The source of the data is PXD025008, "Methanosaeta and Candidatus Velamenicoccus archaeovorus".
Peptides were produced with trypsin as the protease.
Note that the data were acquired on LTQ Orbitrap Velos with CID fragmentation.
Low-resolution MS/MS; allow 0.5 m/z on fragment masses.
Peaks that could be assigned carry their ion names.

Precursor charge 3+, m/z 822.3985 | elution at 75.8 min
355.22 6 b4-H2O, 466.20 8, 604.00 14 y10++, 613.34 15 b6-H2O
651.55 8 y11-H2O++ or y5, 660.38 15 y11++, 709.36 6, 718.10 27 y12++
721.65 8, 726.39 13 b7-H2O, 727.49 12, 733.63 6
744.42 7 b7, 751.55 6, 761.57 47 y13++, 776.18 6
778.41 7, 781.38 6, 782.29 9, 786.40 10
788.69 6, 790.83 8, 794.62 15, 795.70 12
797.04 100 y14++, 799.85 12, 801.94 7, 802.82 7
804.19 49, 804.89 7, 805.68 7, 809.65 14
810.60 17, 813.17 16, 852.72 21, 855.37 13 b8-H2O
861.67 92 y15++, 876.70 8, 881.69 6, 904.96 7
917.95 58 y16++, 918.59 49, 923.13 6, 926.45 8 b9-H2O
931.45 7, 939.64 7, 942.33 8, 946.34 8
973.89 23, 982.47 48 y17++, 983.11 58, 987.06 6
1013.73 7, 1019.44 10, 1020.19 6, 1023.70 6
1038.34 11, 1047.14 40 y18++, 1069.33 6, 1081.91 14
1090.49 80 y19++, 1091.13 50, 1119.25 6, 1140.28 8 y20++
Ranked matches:
  EGVSEELEASDIGTFLHSFLER (secure, 99%)
Modifications: none | Chemical formula: C108H165N27O39 | Error: -0.9 ppm | Bond coverage: 11 of 21 | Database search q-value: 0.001